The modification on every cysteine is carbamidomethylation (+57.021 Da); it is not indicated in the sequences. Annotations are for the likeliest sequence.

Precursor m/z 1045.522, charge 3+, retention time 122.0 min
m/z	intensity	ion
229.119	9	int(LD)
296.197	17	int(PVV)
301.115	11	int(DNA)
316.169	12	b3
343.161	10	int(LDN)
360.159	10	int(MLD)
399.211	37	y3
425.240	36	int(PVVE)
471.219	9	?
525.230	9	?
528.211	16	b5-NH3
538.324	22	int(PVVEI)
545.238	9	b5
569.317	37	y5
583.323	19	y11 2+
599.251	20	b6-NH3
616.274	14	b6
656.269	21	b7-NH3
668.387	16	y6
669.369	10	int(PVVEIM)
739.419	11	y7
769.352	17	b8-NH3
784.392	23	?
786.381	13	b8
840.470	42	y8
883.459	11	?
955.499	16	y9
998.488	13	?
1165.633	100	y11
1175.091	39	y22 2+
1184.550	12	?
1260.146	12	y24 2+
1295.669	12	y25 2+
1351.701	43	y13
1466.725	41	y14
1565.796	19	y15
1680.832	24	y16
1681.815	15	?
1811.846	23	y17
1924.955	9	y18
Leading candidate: AMLDNAGLPVVEIMDVDGEPIDTAVGISHR (prob. 99%)
Calculated monoisotopic mass: 3133.5424 Da | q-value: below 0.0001 | Source protein: Periplasmic binding protein/LacI transcriptional regulator (Pden_1978, A1B3H6) | Neutral mass: 3133.544 Da | Order taken from the database: A1-L3, D4-N5, G7-L8, P9-E12, G18-E19, P20-I21, G26-I27, S28-R30

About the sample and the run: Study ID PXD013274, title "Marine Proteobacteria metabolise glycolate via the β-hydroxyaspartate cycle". The sample derives from Paracoccus denitrificans PD1222. Recorded for this sample: strain: PD1222; material: cells; time: mid-exponential phase; extract: SDS lysate, tryptic peptides (SP3). Protease: trypsin. MS used: Q Exactive.